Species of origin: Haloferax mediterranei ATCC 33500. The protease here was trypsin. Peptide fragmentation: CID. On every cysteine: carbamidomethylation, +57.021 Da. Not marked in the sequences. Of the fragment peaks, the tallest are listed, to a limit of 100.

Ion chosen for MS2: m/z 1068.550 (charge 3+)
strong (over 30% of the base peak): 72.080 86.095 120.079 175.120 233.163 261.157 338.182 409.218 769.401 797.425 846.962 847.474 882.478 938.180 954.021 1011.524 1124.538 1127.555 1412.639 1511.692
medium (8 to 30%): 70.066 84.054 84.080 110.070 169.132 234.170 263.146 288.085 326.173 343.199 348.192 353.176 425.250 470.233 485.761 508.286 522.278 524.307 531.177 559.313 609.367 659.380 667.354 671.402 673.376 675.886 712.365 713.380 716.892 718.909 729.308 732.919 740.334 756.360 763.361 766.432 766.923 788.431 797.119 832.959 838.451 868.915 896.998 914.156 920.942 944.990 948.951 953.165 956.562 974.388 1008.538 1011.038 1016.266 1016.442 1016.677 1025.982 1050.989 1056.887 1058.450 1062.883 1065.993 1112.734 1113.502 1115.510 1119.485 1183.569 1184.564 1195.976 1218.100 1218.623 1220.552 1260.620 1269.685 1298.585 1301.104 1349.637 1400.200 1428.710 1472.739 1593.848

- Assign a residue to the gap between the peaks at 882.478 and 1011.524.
  The spacing comes out at 129.046. That corresponds to glutamate (E), residue mass 129.043.

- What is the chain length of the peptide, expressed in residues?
  Residue count: 29.

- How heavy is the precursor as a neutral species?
  Neutral mass = 3 × (m/z − 1.00728) = 3202.628 Da.

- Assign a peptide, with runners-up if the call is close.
  LFSPLLERPTNPVEVVNDGDELGGFVAYR (confidence 0.99)

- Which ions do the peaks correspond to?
  y1 +R 175.120, y2 +Y 338.182, y3 +A 409.218, y4 +V 508.286, y6 +GF 712.365, y7 +G 769.401, y8 +L 882.478, y9 +E 1011.524, y11 +GD 1183.569, y12 +D 1298.585, y13 +N 1412.639, y14 +V 1511.692, y14++ 756.360, y21++ 1124.538, y26++ 1428.710, b2 +LF 261.157, b3 +S 348.192, b6 +PLL 671.402, b8 +ER 956.562, b13++ 732.919, b14 +E 1593.848, b14++ 797.425, b15++ +V 846.962, b18++ +VND 1011.038, b14-H2O++ 788.431, b15-NH3++ 838.451, a2 233.163, precursor-NH3+++ 1062.883, internal-PVE 326.173, internal-PVEVV 524.307, internal-PLLER 609.367, P immonium 70.066, V immonium 72.080, L/I immonium 86.095, F immonium 120.079, y11 iso1 1184.564

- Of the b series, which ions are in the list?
  b2, b3, b6, b8, b13, b14, b15 and b18.

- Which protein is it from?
  MBL fold metallo-hydrolase (gloB, I3R3E3), residues 110 to 138.

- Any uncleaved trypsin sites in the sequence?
  It has none.